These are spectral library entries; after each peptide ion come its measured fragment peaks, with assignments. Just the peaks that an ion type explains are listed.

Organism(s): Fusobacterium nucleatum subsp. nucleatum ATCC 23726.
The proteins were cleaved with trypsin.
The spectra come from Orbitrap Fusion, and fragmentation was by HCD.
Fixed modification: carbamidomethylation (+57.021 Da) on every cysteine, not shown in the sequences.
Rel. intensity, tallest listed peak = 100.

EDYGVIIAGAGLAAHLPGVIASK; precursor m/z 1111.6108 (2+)
185.129 7 int. IA
221.093 11 int. YG
234.145 17 y2
245.077 14 b2
254.151 15 int. PGV
270.182 9 int. GVI
305.183 18 y3
320.161 16 int. YGV
336.120 14 int. DYG
367.235 9 int. LPGV
390.131 17 b3-H2O
418.267 14 y4
435.189 16 int. DYGV
438.272 13 int. PGVIA
447.152 26 b4-H2O
465.163 26 b4
536.237 26 a5
546.221 17 b5-H2O
564.232 48 b5
659.307 9 b6-H2O
671.411 100 y7
677.316 23 b6
784.496 24 y8
790.406 7 b7
921.555 14 y9
992.593 10 y10
1063.628 10 y11
1233.731 16 y13
1361.791 23 y15
1432.830 29 y16
1545.916 15 y17
1658.997 8 y18
Probability correct: 99%

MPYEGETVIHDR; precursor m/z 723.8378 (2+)
136.076 45 imm Y
175.119 42 y1
185.165 16 int. VI-CO
201.106 23 a2
213.160 10 int. VI
229.101 13 b2
233.129 61 int. PY-CO
261.124 33 int. PY
265.119 10 int. YE-CO
290.146 9 y2
293.113 11 int. YE
374.153 9 b3-H2O
390.167 22 int. PYE
392.165 41 b3
410.178 12 y3-NH3
427.205 26 y3
540.290 23 y4
576.231 9 int. PYEGE
639.358 16 y5
658.319 25 y11++
740.407 43 y6
869.449 17 y7
926.470 100 y8
1037.500 16 y9-H2O
1055.513 83 y9
1218.578 59 y10
1315.628 19 y11
Probability correct: 99%

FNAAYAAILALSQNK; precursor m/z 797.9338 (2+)
136.076 42 imm Y
147.113 8 y1
157.134 8 int. AI-CO
185.129 11 int. AI
186.087 13 int. NA
201.124 12 int. LS
216.098 9 int. SQ
234.124 9 a2
235.108 15 int. AY
244.130 7 y2-NH3
245.092 16 b2-NH3
256.166 13 int. AAI
257.125 18 int. NAA
261.157 25 y2
262.119 100 b2
298.213 15 int. AIL
306.145 21 int. AAY
333.156 81 b3
369.250 17 int. AAIL
371.204 10 y3-H2O
372.188 17 y3-NH3
377.183 13 int. AAYA
387.167 11 b4-NH3
389.215 12 y3
404.194 13 b4
419.230 8 int. YAAI
476.247 64 y4
589.332 29 y5
660.369 40 y6
773.453 37 y7
886.537 21 y8
957.575 26 y9
1028.612 30 y10
1191.674 19 y11
1262.713 8 y12
Probability correct: 99%

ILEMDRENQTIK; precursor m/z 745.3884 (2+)
129.102 34 y1-H2O
130.086 37 y1-NH3
147.113 60 y1
187.144 8 int. TI-CO
199.181 100 a2
215.139 9 int. TI
227.176 60 b2
243.134 15 int. LE
260.198 29 y2
356.219 18 b3
361.246 12 y3
444.750 6 y7++
565.271 9 b9++
567.784 8 y9++
603.348 5 y5
606.789 6 b10-H2O++
632.306 7 y10++
688.848 21 y11++
736.385 9 precursor-H2O++
758.389 7 b6
859.437 5 a7
887.431 7 b7
888.493 13 y7
973.479 5 a8
1001.475 23 b8
1003.514 8 y8
1101.536 18 a9
1129.533 26 b9
1134.559 18 y9
1202.586 38 a10
1212.570 27 b10-H2O
1230.581 39 b10
1245.593 7 y10-H2O
1246.583 14 y10-NH3
1263.603 38 y10
1315.671 29 a11
1343.665 12 b11
1376.687 12 y11
Probability correct: 99%